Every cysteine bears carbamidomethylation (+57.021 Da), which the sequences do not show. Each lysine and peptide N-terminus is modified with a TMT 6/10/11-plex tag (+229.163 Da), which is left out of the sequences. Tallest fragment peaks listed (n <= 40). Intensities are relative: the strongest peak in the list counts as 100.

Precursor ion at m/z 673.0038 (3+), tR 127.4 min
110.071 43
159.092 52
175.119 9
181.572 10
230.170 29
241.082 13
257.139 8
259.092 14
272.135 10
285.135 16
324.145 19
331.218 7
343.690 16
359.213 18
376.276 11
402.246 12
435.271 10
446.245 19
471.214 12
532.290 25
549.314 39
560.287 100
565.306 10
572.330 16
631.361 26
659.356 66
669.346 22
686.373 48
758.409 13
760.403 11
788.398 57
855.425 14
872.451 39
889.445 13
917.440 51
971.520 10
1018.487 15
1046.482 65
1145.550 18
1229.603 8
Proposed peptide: ESNVEEEVWHFLRN, probability 99%
Precursor error: -0.4 ppm | Explained intensity: 92% | Species: Mus musculus
Labelled peaks:
mz,ion
110.071,Imm-H
159.092,Imm-W
230.170,cleaved tag
241.082,EE-H2O internal
257.139,HF-CO internal
259.092,EE internal
272.135,y2-NH3
285.135,HF internal
324.145,WH internal
331.218,a1
343.690,y5²⁺
359.213,b1
402.246,y3
446.245,b2
471.214,WHF internal
532.290,a3
549.314,y4
560.287,b3
631.361,a4
659.356,b4
669.346,y5-NH3
686.373,y5
760.403,a5
788.398,b5
855.425,y6-NH3
872.451,y6
889.445,a6
917.440,b6
971.520,y7
1018.487,a7
1046.482,b7
1145.550,b8
1229.603,y9

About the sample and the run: The biological source of the sample is Mus musculus. Conditions of this sample: strain: C57BL/6J background; material: hippocampus; time: postnatal day 20; extract: total proteome (phospho-enrichment flow-through), high-pH reversed-phase fraction; tmt mix: 5 control and 5 Ndr1/2 double knockout hippocampi; fraction: high-pH fraction 4. The protease used was trypsin. Data were collected with HCD fragmentation on Orbitrap Eclipse.